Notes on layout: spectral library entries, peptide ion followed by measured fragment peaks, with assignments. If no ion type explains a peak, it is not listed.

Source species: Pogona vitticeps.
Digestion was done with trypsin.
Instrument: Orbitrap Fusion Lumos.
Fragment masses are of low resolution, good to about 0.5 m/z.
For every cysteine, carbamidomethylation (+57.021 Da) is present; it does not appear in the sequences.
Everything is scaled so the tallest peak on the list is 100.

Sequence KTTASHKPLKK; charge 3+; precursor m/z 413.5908
1) 275.3: 14 y2
2) 307.3: 10 y5++
3) 377.9: 24 b7++
4) 388.3: 11 y3
5) 402.1: 29 b4
6) 407.9: 57 prec-H2O+++
7) 419.4: 13 y7++
8) 482.9: 21 b9++
9) 485.4: 79 y4
10) 505.3: 24 y9++
11) 547.0: 41 b10++
12) 556.0: 100 y10++
13) 613.5: 19 y5
14) 626.3: 46 b6
15) 837.7: 14 y7
16) 908.7: 12 y8
17) 964.7: 10 b9
Conf.: 99%